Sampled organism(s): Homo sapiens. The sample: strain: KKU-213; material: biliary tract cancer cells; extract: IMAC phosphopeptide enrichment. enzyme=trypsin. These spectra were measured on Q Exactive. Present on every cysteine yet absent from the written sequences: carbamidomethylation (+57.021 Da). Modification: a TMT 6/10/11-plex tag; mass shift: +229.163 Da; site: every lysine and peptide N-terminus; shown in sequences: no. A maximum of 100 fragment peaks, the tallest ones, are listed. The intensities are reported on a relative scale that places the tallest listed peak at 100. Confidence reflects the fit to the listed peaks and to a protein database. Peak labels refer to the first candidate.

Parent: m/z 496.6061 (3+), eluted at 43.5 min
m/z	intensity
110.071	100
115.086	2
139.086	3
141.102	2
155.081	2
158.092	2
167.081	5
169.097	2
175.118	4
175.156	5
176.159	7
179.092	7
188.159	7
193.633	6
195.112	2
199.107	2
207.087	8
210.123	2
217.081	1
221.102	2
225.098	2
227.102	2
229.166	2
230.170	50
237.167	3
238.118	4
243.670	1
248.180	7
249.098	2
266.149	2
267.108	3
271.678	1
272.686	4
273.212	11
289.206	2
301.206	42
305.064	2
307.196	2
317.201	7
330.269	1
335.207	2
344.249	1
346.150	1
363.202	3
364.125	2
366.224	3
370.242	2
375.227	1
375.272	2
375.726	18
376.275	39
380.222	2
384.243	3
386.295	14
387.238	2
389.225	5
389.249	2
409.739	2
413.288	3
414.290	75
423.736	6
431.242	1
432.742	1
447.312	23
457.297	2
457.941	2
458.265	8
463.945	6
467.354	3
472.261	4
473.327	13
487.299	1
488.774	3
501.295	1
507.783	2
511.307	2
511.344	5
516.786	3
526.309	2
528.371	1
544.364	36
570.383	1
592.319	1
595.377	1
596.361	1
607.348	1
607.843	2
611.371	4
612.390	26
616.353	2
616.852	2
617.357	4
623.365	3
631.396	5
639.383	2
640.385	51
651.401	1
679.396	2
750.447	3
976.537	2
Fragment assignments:
110.071 → immonium H
141.102 → PA-CO internal
169.097 → PA internal
199.107 → PE-CO internal
227.102 → PE internal
230.170 → whole tag
249.098 → EH-H2O internal
267.108 → EH internal
272.686 → y3 2+
273.212 → a1
301.206 → b1
305.064 → HS(+79.97) internal
307.196 → y4-H3PO4 2+
375.726 → y5-H3PO4 2+
376.275 → y1
380.222 → b5-H2O 2+
386.295 → a2
389.225 → b5 2+
414.290 → b2
423.736 → b6-H3PO4 2+
447.312 → y2
463.945 → p-H3PO4 3+
472.261 → b7-H3PO4 2+
488.774 → y7-H3PO4 2+
507.783 → b8-H3PO4 2+
511.344 → b3
544.364 → y3
612.390 → a4
640.385 → b4
750.447 → y5-H3PO4
976.537 → y7-H3PO4
Call: ALPEHS(+79.97)PAK (99%)
Mods: phosphorylation on S6 | Formula: C58[13C]8H109N14[15N]2O20P | Monoisotopic mass: 1486.7951 Da | Error: +0.9 ppm | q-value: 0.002 | Protein: MAPK-interacting and spindle-stabilizing protein-like (MAPK1IP1L, Q8NDC0) | Residues: 10-18 | Organism: Homo sapiens | Measured neutral mass: 1486.796 Da | Termini: one end was not made by the enzyme